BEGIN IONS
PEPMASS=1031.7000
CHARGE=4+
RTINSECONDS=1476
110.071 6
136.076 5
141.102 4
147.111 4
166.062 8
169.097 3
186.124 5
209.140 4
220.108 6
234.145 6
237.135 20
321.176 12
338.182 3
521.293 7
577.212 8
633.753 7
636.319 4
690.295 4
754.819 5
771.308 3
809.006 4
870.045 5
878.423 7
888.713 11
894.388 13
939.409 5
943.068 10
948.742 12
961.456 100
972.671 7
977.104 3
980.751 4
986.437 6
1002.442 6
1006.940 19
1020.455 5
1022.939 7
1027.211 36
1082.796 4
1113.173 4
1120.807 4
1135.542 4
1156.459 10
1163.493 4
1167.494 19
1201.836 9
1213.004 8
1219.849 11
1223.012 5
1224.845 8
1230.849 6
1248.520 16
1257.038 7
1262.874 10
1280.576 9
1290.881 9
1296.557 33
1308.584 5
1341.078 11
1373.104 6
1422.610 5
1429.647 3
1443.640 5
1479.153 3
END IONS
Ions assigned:
y1 +K	147.111
y2 +S	234.145
y3 +S	321.176
y5 +SI	521.293
y6 +D	636.319
y8 +NQ	878.423
y10 +C(+57.02)E	1167.494
y11 +I	1280.576
y12 +Y	1443.640
y28^3	1113.173
y30^3 +C(+57.02)C(+57.02)	1219.849
y31^3 +E	1262.874
y32^3 +T	1296.557
y32^4	972.671
y33^4 +H	1006.940
b2 +VH	237.135
b3 +T	338.182
b22^2	1341.078
b22^3	894.388
b23^2 +Y	1422.610
b23^3	948.742
b24^2 +I	1479.153
b24^3	986.437
b26^3 +C(+57.02)E	1082.796
b27^3 +N	1120.807
b28^3 +Q	1163.493
b29^3 +D	1201.836
b30^3 +S	1230.849
a2	209.140
imm(H)	110.071
imm(Y)	136.076
Best candidate: VHTEC(+57.02)C(+57.02)HGDLLEC(+57.02)ADDRADLAK(+114.03)YIC(+57.02)ENQDSISSK, very low
Precursor neutral mass: 4122.771 Da

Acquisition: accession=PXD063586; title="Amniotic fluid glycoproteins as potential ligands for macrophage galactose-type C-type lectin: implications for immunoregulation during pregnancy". The sample originates from Homo sapiens. The sample: material: amniotic fluid. Digest: trypsin. The experiment used Orbitrap Exploris 480 as its mass spectrometer.